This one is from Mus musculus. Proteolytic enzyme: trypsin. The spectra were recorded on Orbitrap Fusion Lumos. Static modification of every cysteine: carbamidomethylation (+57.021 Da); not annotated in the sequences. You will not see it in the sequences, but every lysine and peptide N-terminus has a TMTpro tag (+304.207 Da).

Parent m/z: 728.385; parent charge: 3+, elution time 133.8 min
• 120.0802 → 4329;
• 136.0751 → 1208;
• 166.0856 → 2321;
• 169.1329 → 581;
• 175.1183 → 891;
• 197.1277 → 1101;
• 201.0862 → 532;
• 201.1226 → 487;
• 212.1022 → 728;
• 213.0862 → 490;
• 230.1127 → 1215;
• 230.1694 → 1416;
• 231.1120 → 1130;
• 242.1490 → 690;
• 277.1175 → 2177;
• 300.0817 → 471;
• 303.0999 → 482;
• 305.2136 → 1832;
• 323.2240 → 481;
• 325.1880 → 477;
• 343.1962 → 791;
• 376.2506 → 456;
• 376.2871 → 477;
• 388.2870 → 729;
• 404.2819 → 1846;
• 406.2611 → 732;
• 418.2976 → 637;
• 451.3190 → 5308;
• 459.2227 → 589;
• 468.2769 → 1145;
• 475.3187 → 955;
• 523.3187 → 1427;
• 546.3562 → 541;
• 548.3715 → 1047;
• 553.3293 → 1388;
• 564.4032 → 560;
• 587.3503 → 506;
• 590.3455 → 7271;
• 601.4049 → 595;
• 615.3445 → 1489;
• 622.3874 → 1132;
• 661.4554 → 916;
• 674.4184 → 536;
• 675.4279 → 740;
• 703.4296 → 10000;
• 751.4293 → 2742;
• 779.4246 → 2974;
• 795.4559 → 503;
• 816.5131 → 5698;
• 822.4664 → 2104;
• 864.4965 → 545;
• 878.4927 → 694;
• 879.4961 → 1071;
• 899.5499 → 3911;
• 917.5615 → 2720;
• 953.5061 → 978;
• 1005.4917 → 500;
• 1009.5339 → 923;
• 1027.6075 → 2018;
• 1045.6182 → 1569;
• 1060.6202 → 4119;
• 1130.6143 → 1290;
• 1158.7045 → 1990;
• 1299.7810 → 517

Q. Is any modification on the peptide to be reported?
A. No, nothing to report.

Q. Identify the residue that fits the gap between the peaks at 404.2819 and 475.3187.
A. The match is alanine (A): gap 71.0368, residue mass 71.0371.

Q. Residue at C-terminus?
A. Residue: phenylalanine (F).

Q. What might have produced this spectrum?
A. VADILTQLLQTDDSAEF
Conf.: secure, 99%

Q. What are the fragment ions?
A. b4 = 703.4296, b3 = 590.3455, b5 = 816.5131, Imm-F = 120.0802, b6-H2O = 899.5499, b6 = 917.5615, y1 = 166.0856, y2-H2O = 277.1175, b7-H2O = 1027.6075, b8 = 1158.7045, b1 = 404.2819, whole tag = 305.2136, b7 = 1045.6182, internal TQ = 230.1127, b2 = 475.3187, internal LTQ = 343.1962, internal TQ-H2O = 212.1022, internal QL = 242.1490, internal AE = 201.0862, internal LTQ-H2O = 325.1880, a1 = 376.2871

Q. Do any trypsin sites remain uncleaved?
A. No.

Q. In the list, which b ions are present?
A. b1, b2, b3, b4, b5, b6, b7 and b8.

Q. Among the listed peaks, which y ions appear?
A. y1.